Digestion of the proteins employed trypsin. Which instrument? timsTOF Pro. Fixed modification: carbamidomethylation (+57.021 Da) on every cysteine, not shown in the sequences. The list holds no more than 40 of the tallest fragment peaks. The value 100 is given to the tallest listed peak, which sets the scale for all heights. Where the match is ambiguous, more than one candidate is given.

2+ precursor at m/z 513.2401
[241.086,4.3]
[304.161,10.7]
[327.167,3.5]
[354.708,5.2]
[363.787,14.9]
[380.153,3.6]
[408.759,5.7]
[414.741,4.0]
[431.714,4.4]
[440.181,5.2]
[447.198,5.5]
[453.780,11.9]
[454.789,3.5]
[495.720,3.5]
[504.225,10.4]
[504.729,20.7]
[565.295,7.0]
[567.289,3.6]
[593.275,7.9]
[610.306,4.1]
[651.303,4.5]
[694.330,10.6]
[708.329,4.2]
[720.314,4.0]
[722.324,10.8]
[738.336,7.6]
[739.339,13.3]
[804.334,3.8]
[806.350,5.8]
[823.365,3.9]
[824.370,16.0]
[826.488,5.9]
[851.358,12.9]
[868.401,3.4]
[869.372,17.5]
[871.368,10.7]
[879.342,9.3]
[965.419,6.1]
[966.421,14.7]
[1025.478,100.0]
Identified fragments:
* 304.16 = y2
* 504.23 = parent-H2O²⁺
* 504.73 = parent-NH3²⁺
* 593.28 = b5
* 651.30 = y5
* 694.33 = a6
* 720.31 = y6-H2O
* 722.32 = b6
* 738.34 = y6
* 823.37 = a7
* 851.36 = b7
* 869.37 = y7
* 1025.48 = parent
Candidate: RMSAFEER [99%]
Modifications: none
Molecular formula: C42H68N14O14S
Theoretical neutral mass: 1024.4760 Da
Backbone bonds with an ion: 6 of 7
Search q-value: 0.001